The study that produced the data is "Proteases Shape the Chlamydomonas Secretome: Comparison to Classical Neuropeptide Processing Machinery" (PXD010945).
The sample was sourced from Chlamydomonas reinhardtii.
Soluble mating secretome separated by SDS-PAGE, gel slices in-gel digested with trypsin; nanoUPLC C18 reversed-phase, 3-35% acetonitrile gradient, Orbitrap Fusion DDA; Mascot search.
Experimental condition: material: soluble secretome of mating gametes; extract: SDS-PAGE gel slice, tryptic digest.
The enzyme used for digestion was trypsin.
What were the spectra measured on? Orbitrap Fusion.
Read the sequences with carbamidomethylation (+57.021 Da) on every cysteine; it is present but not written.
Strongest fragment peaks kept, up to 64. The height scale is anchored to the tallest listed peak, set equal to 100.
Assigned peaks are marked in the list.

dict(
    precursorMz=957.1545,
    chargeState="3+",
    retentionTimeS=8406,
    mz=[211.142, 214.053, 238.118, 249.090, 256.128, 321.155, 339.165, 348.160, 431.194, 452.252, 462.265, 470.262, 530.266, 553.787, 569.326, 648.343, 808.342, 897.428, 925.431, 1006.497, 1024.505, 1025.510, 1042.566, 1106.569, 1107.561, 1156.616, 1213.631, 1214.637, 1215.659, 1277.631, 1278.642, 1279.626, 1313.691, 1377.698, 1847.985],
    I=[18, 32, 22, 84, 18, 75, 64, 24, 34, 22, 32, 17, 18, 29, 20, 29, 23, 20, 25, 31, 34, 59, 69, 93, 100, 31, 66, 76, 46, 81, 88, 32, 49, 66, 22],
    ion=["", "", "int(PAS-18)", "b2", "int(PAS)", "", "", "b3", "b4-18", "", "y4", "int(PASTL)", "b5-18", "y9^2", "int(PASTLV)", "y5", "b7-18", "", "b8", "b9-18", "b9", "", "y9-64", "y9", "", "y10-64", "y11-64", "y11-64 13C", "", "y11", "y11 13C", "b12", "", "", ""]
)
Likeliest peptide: TM[+15.9949]VTVDYVVPASTLVGNPLTM[+15.9949]WSTVR
P(correct): 0.90
Also possible: -
Modifications: oxidation on M2 and oxidation on M21 | Formula: C127H205N31O40S2 | Calculated mass: 2868.4402 Da | Precursor mass error: +0.5 ppm | Intensity explained: 63% | Bonds covered: 9 of 25 | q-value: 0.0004 | Source protein: Methanethiol oxidase (CHLRE_13g585000v5, A0A2K3D0M7) | Taxon: Chlamydomonas reinhardtii | Neutral mass: 2868.442 Da | Stretches of unproven order: T1-M2, T4-V8, P10-S12, T13-V15, G16-N17, P18-M21, S23-R26